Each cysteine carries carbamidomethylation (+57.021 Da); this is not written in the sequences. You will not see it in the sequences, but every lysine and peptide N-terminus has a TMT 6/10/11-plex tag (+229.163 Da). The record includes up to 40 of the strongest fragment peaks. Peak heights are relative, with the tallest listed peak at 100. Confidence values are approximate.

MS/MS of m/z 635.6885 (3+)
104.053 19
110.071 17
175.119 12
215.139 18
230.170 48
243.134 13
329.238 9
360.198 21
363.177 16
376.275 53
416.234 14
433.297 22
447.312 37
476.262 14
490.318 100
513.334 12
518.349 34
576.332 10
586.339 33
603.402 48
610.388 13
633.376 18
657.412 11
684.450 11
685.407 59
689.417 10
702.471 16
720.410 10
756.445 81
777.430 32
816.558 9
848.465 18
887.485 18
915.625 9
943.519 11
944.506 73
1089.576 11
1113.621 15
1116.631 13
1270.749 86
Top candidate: ADIGVAMGIAGSDAAK (near certain)
Modified residues: only the fixed ones
Calculated monoisotopic mass: 1904.0443 Da
Bonds covered: 13 of 15
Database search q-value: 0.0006
Protein: Potassium-transporting ATPase alpha chain 1 (ATP4A, P20648)
Protein positions: 739-754
Species: Homo sapiens
Order not fixed by the main ion series: A1-D2, I3-G4
What each peak is:
756.445 → b6
944.506 → b8
685.407 → b5
376.275 → y1
230.170 → cleaved tag
447.312 → y2
518.349 → y3
586.339 → b4
777.430 → y6
104.053 → Imm-M
848.465 → y7
633.376 → y4
887.485 → b7
416.234 → b2
657.412 → a5
720.410 → y5

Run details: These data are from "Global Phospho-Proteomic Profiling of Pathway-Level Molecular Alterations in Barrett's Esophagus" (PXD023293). The sample comes from Homo sapiens. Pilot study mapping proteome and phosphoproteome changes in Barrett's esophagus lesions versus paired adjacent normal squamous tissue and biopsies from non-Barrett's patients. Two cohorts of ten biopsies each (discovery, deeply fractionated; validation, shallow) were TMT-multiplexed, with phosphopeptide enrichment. The sample: material: esophageal biopsy; multiplexed: Barrett's esophagus, paired adjacent normal and non-Barrett's control biopsies. Protease used: trypsin. Spectrometer: Q Exactive HF-X. Fragment peaks have been charge-reduced to 1+ wherever their charge could be determined.